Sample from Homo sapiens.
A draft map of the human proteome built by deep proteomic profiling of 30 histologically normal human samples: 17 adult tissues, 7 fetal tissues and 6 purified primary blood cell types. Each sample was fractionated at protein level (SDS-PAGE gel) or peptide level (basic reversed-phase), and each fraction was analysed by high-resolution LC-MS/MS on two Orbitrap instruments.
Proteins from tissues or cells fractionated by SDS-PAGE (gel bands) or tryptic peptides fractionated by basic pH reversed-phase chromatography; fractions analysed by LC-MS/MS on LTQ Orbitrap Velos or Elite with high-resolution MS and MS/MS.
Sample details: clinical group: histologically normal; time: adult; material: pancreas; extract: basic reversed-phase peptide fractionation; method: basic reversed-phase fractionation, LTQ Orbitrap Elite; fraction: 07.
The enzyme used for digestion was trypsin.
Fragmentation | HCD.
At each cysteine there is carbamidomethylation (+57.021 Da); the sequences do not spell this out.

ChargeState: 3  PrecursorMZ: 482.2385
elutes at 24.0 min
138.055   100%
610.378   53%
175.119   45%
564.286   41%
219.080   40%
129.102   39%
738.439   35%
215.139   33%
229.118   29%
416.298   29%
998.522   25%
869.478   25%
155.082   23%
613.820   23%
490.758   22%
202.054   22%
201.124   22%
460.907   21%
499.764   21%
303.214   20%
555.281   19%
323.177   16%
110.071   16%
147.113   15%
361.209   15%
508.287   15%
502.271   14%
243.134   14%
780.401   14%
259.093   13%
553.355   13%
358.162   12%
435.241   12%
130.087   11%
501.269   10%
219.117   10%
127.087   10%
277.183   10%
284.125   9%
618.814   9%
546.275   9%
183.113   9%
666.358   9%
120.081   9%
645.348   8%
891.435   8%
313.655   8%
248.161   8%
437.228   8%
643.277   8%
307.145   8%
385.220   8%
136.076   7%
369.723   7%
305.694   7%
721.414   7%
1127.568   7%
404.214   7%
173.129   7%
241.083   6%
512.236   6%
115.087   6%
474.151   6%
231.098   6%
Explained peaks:
m/z 175.119: y1+
m/z 303.214: y2+
m/z 416.298: y3+
m/z 553.355: y4+
m/z 277.183: y4++
m/z 610.378: y5+
m/z 305.694: y5++
m/z 738.439: y6+
m/z 369.723: y6++
m/z 869.478: y7+
m/z 435.241: y7++
m/z 998.522: y8+
m/z 499.764: y8++
m/z 1127.568: y9+
m/z 564.286: y9++
m/z 613.820: y10++
m/z 219.080: b2+
m/z 721.414: y6-NH3+
m/z 361.209: y6-NH3++
m/z 490.758: y8-H2O++
m/z 555.281: y9-H2O++
m/z 155.082: b2-CH4SO+
m/z 512.236: b5-CH4SO+
m/z 643.277: b6-CH4SO+
m/z 460.907: parent-CH4SO+++
m/z 201.124: int VE-CO
m/z 229.118: int VE
m/z 231.098: int EE-CO
m/z 241.083: int EE-H2O
m/z 259.093: int EE
m/z 358.162: int VEE
m/z 110.071: Imm-H
Assignment: AM[Oxidation]VEEMQGHLKR
Match confidence: 99%
Other candidates: none close
Mods: oxidation on M2 | Chemical formula: C59H101N19O19S2 | Theoretical neutral mass: 1443.6963 Da | Mass error: -1.8 ppm | Cleavages seen: 10 of 11